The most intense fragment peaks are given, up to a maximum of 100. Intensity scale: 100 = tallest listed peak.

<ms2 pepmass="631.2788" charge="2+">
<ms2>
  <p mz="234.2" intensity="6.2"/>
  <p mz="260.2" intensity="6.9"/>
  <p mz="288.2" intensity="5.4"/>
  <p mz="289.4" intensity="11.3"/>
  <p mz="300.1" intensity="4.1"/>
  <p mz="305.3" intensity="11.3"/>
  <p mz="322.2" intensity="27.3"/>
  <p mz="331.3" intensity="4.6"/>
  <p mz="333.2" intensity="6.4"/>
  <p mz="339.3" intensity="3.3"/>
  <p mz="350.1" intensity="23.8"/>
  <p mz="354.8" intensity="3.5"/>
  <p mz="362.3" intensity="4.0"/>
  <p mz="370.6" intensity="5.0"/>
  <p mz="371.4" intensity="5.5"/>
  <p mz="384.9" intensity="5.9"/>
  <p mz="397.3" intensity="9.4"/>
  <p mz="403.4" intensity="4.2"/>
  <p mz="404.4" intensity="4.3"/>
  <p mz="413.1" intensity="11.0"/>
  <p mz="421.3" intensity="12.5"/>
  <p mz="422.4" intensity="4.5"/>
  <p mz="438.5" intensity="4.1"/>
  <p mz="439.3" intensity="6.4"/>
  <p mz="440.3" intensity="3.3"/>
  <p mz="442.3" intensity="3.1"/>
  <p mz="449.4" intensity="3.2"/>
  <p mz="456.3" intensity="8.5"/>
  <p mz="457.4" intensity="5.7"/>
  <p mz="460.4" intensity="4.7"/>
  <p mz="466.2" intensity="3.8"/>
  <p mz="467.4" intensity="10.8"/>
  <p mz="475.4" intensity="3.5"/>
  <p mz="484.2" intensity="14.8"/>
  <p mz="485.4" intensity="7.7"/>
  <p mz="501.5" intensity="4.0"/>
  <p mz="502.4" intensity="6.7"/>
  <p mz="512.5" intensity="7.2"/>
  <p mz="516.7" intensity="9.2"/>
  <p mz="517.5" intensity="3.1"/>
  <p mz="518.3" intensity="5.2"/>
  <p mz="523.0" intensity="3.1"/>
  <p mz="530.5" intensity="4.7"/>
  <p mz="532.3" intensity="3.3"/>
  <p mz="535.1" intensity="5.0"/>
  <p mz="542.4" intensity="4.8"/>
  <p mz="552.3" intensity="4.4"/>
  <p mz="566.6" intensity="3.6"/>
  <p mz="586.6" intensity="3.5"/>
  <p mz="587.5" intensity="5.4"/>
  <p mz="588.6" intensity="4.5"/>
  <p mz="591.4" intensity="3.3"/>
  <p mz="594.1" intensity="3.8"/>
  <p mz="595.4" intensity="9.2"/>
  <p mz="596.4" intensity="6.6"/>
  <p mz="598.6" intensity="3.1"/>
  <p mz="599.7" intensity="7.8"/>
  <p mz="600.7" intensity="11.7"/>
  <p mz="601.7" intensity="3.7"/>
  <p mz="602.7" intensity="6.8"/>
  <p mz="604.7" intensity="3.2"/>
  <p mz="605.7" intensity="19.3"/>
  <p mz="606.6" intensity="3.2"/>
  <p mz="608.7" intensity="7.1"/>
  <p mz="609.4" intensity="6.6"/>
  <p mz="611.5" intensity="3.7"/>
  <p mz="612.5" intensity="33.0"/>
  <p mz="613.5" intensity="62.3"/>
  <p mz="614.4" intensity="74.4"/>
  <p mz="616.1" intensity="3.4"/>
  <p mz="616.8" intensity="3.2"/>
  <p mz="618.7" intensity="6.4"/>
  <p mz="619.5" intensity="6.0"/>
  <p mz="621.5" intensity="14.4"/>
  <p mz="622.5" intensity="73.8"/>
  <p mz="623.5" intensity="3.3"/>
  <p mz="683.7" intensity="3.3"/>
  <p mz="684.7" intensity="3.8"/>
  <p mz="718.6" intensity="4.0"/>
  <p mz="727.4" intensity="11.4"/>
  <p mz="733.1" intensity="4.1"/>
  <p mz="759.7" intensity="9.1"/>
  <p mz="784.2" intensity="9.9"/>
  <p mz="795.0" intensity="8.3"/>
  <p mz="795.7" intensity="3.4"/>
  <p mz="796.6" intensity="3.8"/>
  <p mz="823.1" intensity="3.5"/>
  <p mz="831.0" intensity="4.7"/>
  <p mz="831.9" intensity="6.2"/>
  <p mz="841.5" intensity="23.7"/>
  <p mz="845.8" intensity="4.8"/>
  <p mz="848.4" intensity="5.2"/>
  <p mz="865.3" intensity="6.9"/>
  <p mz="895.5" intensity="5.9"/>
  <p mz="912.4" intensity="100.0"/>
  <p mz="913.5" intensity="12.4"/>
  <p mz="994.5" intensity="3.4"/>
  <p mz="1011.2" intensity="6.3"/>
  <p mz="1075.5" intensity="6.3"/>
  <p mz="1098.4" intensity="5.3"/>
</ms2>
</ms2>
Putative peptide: WYANSQDYSK
Conf.: 99%
Lower-ranked matches: n/a
PTMs: none
Molecular formula: C57H76N14O19
Calculated monoisotopic mass: 1260.5411 Da
Precursor mass error: +1.5 ppm
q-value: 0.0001
Observed mass: 1260.543 Da
Residues whose order the peaks leave open: S5-Q6, S9-K10
Interpreted peaks:
- y8, 912.4
- prec-18^2, 622.5
- a2, 322.2
- b2, 350.1
- y7, 841.5
- b3, 421.3
- y8 M+1, 913.5
- y6, 727.4
- y3, 397.3
- y4, 512.5
- y9, 1075.5
- y2, 234.2
- b4-17, 518.3
- b7-17, 848.4
- b3 M+1, 422.4

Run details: The study covers Bathymodiolus thermophilus and Bathymodiolus azoricus. Recorded for this sample: material: gill tissue. Cleaved with trypsin. Fragment tolerance: 0.5 m/z.